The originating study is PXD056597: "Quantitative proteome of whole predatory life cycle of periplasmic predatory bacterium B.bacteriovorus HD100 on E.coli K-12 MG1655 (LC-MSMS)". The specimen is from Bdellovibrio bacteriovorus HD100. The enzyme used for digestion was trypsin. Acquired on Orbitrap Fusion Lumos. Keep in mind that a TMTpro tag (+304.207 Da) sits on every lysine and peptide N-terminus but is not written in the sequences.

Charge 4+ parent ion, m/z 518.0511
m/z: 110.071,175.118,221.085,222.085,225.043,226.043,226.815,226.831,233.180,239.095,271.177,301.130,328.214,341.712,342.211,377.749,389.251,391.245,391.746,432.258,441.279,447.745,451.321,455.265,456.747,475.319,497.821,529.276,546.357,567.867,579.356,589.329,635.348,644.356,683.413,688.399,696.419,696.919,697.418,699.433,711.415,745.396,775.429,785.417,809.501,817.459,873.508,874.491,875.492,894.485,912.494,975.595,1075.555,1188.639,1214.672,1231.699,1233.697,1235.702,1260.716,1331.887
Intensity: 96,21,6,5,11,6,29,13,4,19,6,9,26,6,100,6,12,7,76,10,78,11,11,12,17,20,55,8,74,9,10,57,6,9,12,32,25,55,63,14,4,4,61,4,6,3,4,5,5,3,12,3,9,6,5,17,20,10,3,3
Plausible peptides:
#1 LGAHVVLYHSVAETLR (99%)
PTMs: only the fixed ones
Molecular formula: C88[13C]7H154N24[15N]2O25
Theoretical neutral mass: 2068.1754 Da
Backbone bonds with an ion: 12 of 15
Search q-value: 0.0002
Protein match: Universal stress protein (Bd3193, Q6MIG5)
Position in protein: 187-202
Organism: Bdellovibrio bacteriovorus
Residues whose order the peaks leave open: L1-G2, A12-E13, T14-L15
Explained peaks:
- 175.118: y1
- 389.251: y3
- 589.329: y5
- 688.399: y6
- 775.429: y7
- 912.494: y8
- 456.747: y8++
- 1075.555: y9
- 1188.639: y10
- 644.356: y11++
- 475.319: b2
- 546.357: b3
- 683.413: b4
- 342.211: b4++
- 391.746: b5++
- 441.279: b6++
- 497.821: b7++
- 579.356: b8++
- 432.258: b9+++
- 271.177: y2-NH3
- 894.485: y8-H2O
- 447.745: y8-H2O++
- 529.276: y9-H2O++
- 635.348: y11-H2O++
- 301.130: int YH
- 110.071: immonium H